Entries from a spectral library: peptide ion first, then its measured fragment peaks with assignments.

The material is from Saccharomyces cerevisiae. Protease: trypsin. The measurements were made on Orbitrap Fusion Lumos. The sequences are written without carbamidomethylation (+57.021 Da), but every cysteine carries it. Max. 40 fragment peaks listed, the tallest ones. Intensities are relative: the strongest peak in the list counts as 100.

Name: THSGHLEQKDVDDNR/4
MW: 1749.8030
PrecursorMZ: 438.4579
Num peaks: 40
110.071 37 immonium H
129.102 100
130.086 25
147.113 34
167.092 23 GH-CO internal
175.119 25 y1
178.262 37
178.271 15
195.087 30 GH internal
234.145 19
239.114 28 b2
246.619 26
260.617 24 b5(2+)
282.120 20 HSG internal
289.161 99 y2
378.516 21 b10(3+)
402.208 14
404.187 47 y3
408.694 15
413.196 51 y14(4+)
413.446 47 y14(4+) isotope
419.179 15 HSGH internal
429.237 33
429.735 53
502.217 17 b5-H2O
504.907 30 y13(3+)
516.748 15
519.216 94 y4
550.753 17 y9-H2O(2+)
551.255 21 y9-H2O(2+) isotope
559.759 17 y9(2+)
601.262 23 y5-NH3
616.303 17 y10(2+)
618.281 63 y5
647.322 39
676.364 19
728.385 21
733.310 67 y6
746.392 36
747.397 48
Certainty: 99%